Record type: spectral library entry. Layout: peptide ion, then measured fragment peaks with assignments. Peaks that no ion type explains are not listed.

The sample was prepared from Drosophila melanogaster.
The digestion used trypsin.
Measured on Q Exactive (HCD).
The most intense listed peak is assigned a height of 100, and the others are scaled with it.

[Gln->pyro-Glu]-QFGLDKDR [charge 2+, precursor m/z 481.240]
84.0445	6	a_1
84.0808	6	immonium K-NH3
86.0967	100	immonium L/I
88.0397	5	immonium D
101.0713	2	immonium Q
112.0872	4	immonium R-NH3
120.0808	34	immonium F
143.1178	31	internal-GL-CO
158.0929	2	y_1-NH3
171.1124	6	internal-GL
175.1187	51	y_1
229.1194	2	internal-LD
231.1124	50	a_2
244.1294	4	internal-DK
259.1073	27	b_2
267.1373	9	y_4²⁺
286.1407	4	internal-GLD
288.1339	4	a_3
290.1457	18	y_2
316.1268	3	b_3
323.6789	8	y_5²⁺
352.1894	32	y_6²⁺
359.1580	2	internal-DKD
400.2306	2	y_3-H2O
401.2172	8	y_3-NH3
418.2400	42	y_3
425.7244	6	y_7²⁺
429.2146	1	b_4
472.2344	8	prec-H2O²⁺
515.2556	4	y_4-H2O
516.2429	8	y_4-NH3
533.2668	66	y_4
646.3524	7	y_5
703.3728	22	y_6
787.3607	2	b_7
Certainty: 99%

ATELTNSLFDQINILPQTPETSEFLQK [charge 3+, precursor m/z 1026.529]
226.1191	25	internal-PQ
228.1348	9	internal-IN
244.0937	6	internal-DQ
258.1451	5	y_2-NH3
284.1244	13	b_3-H2O
302.1351	9	b_3
327.1671	26	internal-PQT
341.2191	4	internal-INI
388.2585	5	y_3
391.1620	6	internal-FDQ
415.2229	6	b_4
498.2597	5	b_5-H2O
516.2712	6	b_5
535.3262	10	y_4
539.7759	4	y_9²⁺
544.2269	5	internal-PETSE
691.2941	7	internal-PETSEF
693.8505	6	y_12-H2O²⁺
694.3492	7	y_12-NH3²⁺
699.3292	5	b_7-H2O
700.3233	4	b_7-NH3
702.8556	19	y_12²⁺
717.3437	7	b_7
751.4005	8	y_6
759.3947	5	y_13²⁺
812.4146	7	b_8-H2O
830.4291	7	b_8
852.4573	10	y_7
959.4855	4	b_9-H2O
960.4771	5	b_9-NH3
977.4987	5	b_9
981.4822	4	y_8
1078.5443	63	y_9
1092.5273	5	b_10
1161.5835	5	y_10-H2O
1179.5929	26	y_10
1202.5732	5	b_11-H2O
1203.5631	6	b_11-NH3
1220.5850	11	b_11
1290.6289	5	y_11-NH3
1307.6500	4	y_11
1333.6632	6	b_12
1386.6945	11	y_12-H2O
1387.6915	11	y_12-NH3
1404.7058	100	y_12
1447.7068	6	b_13
1517.7877	9	y_13
1560.7952	5	b_14
Certainty: 99%